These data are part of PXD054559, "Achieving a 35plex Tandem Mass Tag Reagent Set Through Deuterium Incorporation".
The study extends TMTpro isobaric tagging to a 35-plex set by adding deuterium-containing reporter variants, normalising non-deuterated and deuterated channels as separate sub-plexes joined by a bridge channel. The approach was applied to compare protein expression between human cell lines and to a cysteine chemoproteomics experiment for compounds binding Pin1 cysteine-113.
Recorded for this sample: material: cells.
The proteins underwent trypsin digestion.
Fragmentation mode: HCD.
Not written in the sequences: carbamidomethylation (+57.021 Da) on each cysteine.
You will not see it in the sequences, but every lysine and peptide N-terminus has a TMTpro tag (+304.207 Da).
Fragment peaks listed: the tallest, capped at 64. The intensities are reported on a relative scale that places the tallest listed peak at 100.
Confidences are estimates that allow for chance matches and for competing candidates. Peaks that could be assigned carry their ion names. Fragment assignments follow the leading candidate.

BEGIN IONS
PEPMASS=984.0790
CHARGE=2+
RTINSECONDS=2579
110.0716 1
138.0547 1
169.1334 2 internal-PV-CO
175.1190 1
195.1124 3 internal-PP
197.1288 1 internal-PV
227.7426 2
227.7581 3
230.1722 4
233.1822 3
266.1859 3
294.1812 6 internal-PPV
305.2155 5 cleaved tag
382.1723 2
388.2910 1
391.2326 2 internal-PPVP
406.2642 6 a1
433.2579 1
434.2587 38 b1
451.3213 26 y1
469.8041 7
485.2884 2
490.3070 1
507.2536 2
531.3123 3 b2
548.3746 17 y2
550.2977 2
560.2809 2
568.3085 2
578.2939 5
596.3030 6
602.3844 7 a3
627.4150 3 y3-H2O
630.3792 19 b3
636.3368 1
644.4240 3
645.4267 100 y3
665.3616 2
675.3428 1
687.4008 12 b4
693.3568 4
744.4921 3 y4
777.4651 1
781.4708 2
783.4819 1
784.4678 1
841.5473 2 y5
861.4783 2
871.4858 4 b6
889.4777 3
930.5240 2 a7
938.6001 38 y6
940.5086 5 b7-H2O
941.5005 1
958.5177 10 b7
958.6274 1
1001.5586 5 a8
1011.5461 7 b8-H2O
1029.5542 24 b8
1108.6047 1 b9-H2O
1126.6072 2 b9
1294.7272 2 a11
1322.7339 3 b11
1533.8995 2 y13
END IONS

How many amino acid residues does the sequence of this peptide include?
It contains 14 residues.

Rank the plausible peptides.
EPVGPSSAPPVPPK
Estimated confidence: 99%

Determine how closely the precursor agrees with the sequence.
With a calculated m/z of 984.0765, the error comes to +2.5 ppm.

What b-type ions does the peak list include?
b1, b2, b3, b4, b6, b7, b8, b9 and b11.